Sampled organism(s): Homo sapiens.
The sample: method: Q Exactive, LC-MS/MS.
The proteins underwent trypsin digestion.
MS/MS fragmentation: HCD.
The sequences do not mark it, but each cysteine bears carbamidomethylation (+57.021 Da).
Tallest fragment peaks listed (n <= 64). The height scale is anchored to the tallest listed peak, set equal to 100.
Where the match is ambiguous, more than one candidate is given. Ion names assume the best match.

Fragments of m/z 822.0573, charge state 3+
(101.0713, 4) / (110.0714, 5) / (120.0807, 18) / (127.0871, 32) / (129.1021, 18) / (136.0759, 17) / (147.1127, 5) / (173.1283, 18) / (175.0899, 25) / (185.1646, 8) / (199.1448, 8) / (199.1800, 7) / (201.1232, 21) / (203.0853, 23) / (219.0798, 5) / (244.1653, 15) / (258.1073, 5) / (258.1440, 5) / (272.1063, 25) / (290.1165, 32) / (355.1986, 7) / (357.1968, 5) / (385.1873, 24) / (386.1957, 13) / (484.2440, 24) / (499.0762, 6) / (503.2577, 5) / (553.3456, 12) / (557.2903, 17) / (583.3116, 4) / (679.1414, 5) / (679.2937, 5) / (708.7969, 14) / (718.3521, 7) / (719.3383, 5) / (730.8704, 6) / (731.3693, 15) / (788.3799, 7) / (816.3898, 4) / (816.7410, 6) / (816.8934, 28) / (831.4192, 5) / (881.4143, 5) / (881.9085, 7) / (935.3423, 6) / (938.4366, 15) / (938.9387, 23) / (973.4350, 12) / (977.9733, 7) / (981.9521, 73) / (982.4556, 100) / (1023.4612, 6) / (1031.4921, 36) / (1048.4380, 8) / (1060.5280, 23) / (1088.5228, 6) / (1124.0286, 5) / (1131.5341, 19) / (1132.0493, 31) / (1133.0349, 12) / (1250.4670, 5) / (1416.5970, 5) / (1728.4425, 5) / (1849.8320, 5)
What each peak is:
101.07 → immonium Q
129.10 → y1-H2O
147.11 → y1
175.09 → a2
203.09 → b2
258.14 → y2-H2O
272.11 → b3-H2O
290.12 → b3
385.19 → b4-H2O
730.87 → y12^2+
788.38 → y13^2+
816.39 → p-NH3^3+
816.89 → y14^2+
881.41 → y15^2+
881.91 → y15^2+ isotope
938.44 → y16^2+
938.94 → y16^2+ isotope
973.44 → y17-NH3^2+
981.95 → y17^2+
982.46 → y17^2+ isotope
1031.49 → y18^2+
1131.53 → y20^2+
Rank 1: AMSLVSNEGDSEQNEIRSLQEK, 90%
PTMs: none; Molecular formula: C99H166N30O41S; Calculated mass: 2463.1547 Da; Mass error: -1.9 ppm; Matched intensity: 53%; Cleavages seen: 10 of 21; Protein: Inositol 1,4,5-trisphosphate-gated calcium channel ITPR2 (ITPR2, Q14571); Observed mass: 2463.150 Da; Order taken from the database: A1-M2, S11-E21